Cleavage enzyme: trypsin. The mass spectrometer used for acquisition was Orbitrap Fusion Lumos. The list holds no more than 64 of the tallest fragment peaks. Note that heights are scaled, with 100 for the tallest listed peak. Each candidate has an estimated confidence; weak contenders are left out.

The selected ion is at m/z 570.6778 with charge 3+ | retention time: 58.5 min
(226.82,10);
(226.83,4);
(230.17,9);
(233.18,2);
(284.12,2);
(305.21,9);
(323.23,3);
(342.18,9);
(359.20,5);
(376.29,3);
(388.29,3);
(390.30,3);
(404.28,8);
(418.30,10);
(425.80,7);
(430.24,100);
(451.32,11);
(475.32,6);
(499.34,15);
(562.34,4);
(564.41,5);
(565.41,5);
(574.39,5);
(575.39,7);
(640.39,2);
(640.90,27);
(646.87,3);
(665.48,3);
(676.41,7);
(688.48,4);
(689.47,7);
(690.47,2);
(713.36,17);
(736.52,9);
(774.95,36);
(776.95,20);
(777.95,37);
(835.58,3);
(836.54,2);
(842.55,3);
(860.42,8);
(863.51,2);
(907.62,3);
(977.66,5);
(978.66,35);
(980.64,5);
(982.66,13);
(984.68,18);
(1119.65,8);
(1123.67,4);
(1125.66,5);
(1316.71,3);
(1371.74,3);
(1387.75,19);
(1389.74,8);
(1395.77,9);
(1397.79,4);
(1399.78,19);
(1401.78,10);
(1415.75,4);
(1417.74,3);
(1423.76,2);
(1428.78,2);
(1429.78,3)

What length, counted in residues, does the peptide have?
10 residues in total.

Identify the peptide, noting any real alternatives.
[TMTpro]-LK[TMTpro]FPADAPSR (very strong)

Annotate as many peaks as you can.
284.12 internal PAD | 305.21 cleaved tag | 342.18 y3-NH3 | 359.20 y3 | 390.30 a1 | 418.30 b1 | 425.80 b2 2+ | 430.24 y4 | 499.34 b3 2+ | 640.90 b6 2+ | 646.87 y9 2+ | 676.41 b7 2+ | 713.36 y7 | 860.42 y8 | 980.64 b3-NH3

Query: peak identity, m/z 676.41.
What appears at m/z 676.41 is b7 2+, namely the first 7 residues (LKFPADA), charge 2+.